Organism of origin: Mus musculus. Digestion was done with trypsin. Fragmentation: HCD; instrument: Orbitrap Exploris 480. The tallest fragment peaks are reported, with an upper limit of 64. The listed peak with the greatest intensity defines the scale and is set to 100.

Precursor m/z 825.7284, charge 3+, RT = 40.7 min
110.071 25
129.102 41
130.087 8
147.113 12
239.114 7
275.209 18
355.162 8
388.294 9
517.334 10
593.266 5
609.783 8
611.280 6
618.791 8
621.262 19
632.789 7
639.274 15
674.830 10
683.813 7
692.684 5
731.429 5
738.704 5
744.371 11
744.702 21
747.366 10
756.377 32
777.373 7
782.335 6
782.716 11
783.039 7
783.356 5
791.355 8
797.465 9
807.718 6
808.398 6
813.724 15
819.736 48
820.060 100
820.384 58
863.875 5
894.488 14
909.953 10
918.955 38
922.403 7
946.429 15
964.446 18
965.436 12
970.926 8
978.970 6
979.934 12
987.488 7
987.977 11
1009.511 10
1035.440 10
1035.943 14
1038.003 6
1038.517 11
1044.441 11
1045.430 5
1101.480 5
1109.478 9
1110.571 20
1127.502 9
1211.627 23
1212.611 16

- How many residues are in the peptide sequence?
  Number of residues: 21.

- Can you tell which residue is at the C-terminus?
  The residue is lysine (K).

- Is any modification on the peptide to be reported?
  Yes: deamidation on N2.

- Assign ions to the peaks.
  147.113 (y1); 275.209 (y2); 388.294 (y3); 517.334 (y4); 731.429 (y6); 894.488 (y7); 1009.511 (y8); 1110.571 (y9); 1211.627 (y10); 674.830 (y11^2); 756.377 (y12^2); 918.955 (y15^2); 987.488 (y16^2); 1038.003 (y17^2); 744.371 (y19^3); 782.716 (y20^3); 639.274 (b6); 964.446 (b9); 1127.502 (b10); 632.789 (b11^2); 791.355 (b14^2); 922.403 (b16^2); 979.934 (b17^2); 1044.441 (b18^2); 129.102 (y1-H2O); 130.087 (y1-NH3); 747.366 (y12-H2O^2); 909.953 (y15-H2O^2); 978.970 (y16-NH3^2); 621.262 (b6-H2O); 946.429 (b9-H2O); 1109.478 (b10-H2O); 782.335 (b14-H2O^2); 863.875 (b15-H2O^2); 970.926 (b17-H2O^2); 1035.440 (b18-H2O^2); 1035.943 (b18-NH3^2); 611.280 (a6); 819.736 (parent-H2O^3); 820.060 (parent-NH3^3); 239.114 (int. TH); 110.071 (imm H); 744.702 (y19^3 isotope)

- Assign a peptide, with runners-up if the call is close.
  EN[Deamidated]GVTHPIDYHTTDYVDEIKK
P(correct): 95%